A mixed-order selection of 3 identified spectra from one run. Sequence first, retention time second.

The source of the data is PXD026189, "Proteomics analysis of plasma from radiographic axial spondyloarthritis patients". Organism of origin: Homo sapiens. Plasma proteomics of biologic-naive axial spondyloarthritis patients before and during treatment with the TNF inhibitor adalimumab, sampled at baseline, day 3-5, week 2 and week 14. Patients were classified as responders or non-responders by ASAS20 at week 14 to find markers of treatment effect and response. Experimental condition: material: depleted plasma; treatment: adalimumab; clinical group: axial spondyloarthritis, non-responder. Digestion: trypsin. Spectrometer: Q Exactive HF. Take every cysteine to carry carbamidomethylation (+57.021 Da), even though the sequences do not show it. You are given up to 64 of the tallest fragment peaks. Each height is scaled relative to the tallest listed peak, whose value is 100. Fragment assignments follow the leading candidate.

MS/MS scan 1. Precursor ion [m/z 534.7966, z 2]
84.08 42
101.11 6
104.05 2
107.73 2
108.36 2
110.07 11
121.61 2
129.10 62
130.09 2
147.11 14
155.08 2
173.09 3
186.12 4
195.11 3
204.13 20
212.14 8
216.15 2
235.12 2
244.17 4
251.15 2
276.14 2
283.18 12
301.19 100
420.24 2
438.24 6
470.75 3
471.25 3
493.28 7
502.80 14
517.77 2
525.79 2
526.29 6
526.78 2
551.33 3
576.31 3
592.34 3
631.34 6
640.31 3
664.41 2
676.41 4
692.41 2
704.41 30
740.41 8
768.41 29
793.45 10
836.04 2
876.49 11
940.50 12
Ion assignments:
| m/z | ion |
|---|---|
| 301.19 | y3 |
| 129.10 | y1-H2O |
| 84.08 | immonium K-NH3 |
| 704.41 | b6-CH4SO |
| 768.41 | b6 |
| 204.13 | y2 |
| 502.80 | precursor-CH4SO^2+ |
| 147.11 | y1 |
| 940.50 | y8 |
| 283.18 | y3-H2O |
| 876.49 | y8-CH4SO |
| 110.07 | immonium H |
| 793.45 | y7 |
| 740.41 | a6 |
| 212.14 | b2-CH4SO |
| 493.28 | int(EILH) |
| 631.34 | b5 |
| 101.11 | a1 |
| 438.24 | y4 |
| 186.12 | y2-H2O |
| 551.33 | y5 |
| 471.25 | y8^2+ isotope |
| 470.75 | y8^2+ |
| 235.12 | int(HP) |
| 276.14 | b2 |
| 130.09 | y1-NH3 |
| 155.08 | int(PG) |
| 664.41 | y6 |
| 420.24 | y4-H2O |
| 525.79 | precursor-H2O^2+ |
| 251.15 | int(LH) |
| 104.05 | immonium M |
Putative peptide: KM[+15.9949]EILHPGK
Confidence in the match: 99%
RT (min): 10.2

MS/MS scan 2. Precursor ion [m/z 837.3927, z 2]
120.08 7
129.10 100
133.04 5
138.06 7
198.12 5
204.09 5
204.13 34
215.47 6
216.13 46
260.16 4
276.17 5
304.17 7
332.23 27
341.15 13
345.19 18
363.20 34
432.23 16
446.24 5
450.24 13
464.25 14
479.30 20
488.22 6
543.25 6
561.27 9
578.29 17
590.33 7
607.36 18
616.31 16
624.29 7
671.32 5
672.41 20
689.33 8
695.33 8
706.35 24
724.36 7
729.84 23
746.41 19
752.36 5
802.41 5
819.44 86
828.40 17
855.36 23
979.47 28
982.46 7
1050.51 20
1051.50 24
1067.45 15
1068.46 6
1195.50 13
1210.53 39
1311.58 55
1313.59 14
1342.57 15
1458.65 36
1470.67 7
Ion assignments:
| m/z | ion |
|---|---|
| 129.10 | y1-H2O |
| 819.44 | y7 |
| 1311.58 | y11 |
| 216.13 | b2 |
| 1210.53 | y10 |
| 1458.65 | y12 |
| 363.20 | b3 |
| 204.13 | y2 |
| 979.47 | y8 |
| 332.23 | y3 |
| 729.84 | y12^2+ |
| 855.36 | b7 |
| 1050.51 | y9 |
| 479.30 | y4 |
| 607.36 | y5 |
| 345.19 | b3-H2O |
| 828.40 | precursor-H2O^2+ |
| 616.31 | int(PDQFK) |
| 1067.45 | b9 |
| 1342.57 | b11 |
| 464.25 | b4 |
| 341.15 | int(PDQ) |
| 1195.50 | b10 |
| 695.33 | b6 |
| 590.33 | y5-NH3 |
| 624.29 | b5 |
| 1470.67 | b12 |
| 120.08 | immonium F |
| 488.22 | int(PDQF) |
| 133.04 | immonium C(cam) |
| 198.12 | b2-H2O |
| 276.17 | int(KF) |
| 802.41 | y7-NH3 |
| 446.24 | b4-H2O |
Putative peptide: SKFTCACPDQFKGK
Confidence in the match: 99%
RT (min): 20.9

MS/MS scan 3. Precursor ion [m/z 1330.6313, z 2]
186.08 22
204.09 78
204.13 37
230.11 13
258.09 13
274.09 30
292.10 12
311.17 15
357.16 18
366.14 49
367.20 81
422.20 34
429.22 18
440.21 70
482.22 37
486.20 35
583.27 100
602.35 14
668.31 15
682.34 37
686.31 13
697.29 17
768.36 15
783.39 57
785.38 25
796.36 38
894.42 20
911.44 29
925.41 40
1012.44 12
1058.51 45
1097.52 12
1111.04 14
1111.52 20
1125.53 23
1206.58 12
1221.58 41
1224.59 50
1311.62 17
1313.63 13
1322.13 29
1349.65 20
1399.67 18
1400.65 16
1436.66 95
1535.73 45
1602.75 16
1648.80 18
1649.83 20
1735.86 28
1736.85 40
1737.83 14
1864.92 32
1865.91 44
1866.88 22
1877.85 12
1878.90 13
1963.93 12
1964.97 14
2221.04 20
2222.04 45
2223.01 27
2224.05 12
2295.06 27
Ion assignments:
| m/z | ion |
|---|---|
| 583.27 | y5 |
| 1436.66 | y12 |
| 367.20 | y3 |
| 440.21 | b4 |
| 783.39 | y7 |
| 1224.59 | b11 |
| 2222.04 | y19 isotope |
| 1535.73 | y13 |
| 1058.51 | y9 |
| 1865.91 | y16 isotope |
| 1221.58 | y10 |
| 1736.85 | y15 isotope |
| 925.41 | b8 |
| 796.36 | b7 |
| 204.13 | y2 |
| 482.22 | y4 |
| 682.34 | y6 |
| 486.20 | int(EPCV) |
| 422.20 | b4-H2O |
| 1864.92 | y16 |
| 1322.13 | precursor-NH3^2+ |
| 911.44 | y8 |
| 1735.86 | y15 |
| 1125.53 | b10 |
| 1349.65 | y11 |
| 894.42 | y8-NH3 |
| 2221.04 | y19 |
| 357.16 | int(PCV) |
| 1648.80 | y14 |
| 697.29 | b6 |
| 1311.62 | b12 |
| 1602.75 | b14 |
| 768.36 | y13^2+ |
| 311.17 | b3 |
| 1111.04 | y19^2+ |
| 230.11 | int(QT) |
| 258.09 | int(PC) |
| 686.31 | int(PCVESL) |
| 1206.58 | b11-H2O |
| 1877.85 | b16 |
| 1012.44 | b9 |
| 1097.52 | a10 |
Putative peptide: [-17.0265]-QAKEPCVESLVSQYFQTVTDYGK
Confidence in the match: 99%
RT (min): 87.8